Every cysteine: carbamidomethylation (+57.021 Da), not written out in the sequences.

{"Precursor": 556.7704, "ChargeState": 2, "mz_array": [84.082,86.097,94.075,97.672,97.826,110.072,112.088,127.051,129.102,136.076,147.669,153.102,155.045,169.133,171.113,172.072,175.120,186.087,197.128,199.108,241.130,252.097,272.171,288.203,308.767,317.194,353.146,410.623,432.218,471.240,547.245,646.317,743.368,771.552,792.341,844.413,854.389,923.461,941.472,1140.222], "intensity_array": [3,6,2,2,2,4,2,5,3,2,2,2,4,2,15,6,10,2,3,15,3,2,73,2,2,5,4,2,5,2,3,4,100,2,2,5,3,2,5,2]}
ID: GNPTPVDDAAR
Probability: 99%
Could also be: none
Mass error: +0.4 ppm
Intensity explained: 62%
Measured neutral mass: 1111.526 Da
Order not shown by the fragments: G1-N2
Peaks accounted for: immonium R-NH3 at 112.088; b2-NH3 at 155.045; PV-CO internal at 169.133; PT-CO internal at 171.113; b2 at 172.072; y1 at 175.120; PV internal at 197.128; PT internal at 199.108; a3 at 241.130; b3-NH3 at 252.097; y3 at 317.194; b4-NH3 at 353.146; y4 at 432.218; y9++ at 471.240; y5 at 547.245; y6 at 646.317; y7 at 743.368; y8 at 844.413; y9-H2O at 923.461; y9 at 941.472

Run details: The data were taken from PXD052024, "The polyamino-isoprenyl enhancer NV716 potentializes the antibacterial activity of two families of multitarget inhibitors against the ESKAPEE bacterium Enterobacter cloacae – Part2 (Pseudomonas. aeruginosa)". Sample species: Pseudomonas aeruginosa BWHPSA046. The digest was prepared with trypsin. The spectra were recorded on Q Exactive Plus. Charge deconvolution was applied to those fragments whose charge was readable.